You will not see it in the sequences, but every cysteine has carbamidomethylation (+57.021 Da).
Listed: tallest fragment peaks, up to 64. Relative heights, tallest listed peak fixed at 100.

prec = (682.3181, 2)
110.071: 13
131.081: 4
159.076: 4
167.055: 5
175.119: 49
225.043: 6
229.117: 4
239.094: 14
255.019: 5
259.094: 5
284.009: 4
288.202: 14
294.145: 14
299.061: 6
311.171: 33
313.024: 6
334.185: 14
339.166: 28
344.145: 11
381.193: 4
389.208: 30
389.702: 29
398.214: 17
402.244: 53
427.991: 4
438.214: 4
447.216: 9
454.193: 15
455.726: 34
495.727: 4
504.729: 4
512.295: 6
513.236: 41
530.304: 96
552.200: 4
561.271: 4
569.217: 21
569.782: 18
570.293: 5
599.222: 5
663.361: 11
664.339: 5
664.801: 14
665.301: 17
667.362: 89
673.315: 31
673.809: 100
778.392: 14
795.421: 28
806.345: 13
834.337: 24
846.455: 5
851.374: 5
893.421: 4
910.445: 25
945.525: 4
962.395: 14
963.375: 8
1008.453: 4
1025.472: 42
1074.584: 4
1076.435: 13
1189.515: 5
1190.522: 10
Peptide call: [-17.0265]-QNIDDQHQNLR
Estimated probability: 99%
Share of listed intensity explained: 81%
Protein's organism: Homo sapiens
Order taken from the database: Q1-N2
Peak identities: y1 +R (175.119), y2 +L (288.202), y3 +N (402.244), y4 +Q (530.304), y5 +H (667.362), y5(2+) (334.185), y6 +Q (795.421), y6(2+) (398.214), y7 +D (910.445), y7(2+) (455.726), y8 +D (1025.472), y8(2+) (513.236), y9(2+) +I (569.782), b3 +[-17.0265]-QNI (339.166), b4 +D (454.193), b5 +D (569.217), b7 +QH (834.337), b8 +Q (962.395), b9 +N (1076.435), b10 +L (1189.515), y4-18 (512.295), y6-17 (778.392), y6-17(2+) (389.702), y7-17 (893.421), y7-17(2+) (447.216), y8-17 (1008.453), y8-17(2+) (504.729), y9-17(2+) (561.271), a3 (311.171), a7 (806.345), precursor-18(2+) (673.315), precursor-17(2+) (673.809), int. ID (229.117), int. IDD (344.145), H immonium (110.071)

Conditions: Material from Homo sapiens was analysed. The spectra were recorded with HCD fragmentation.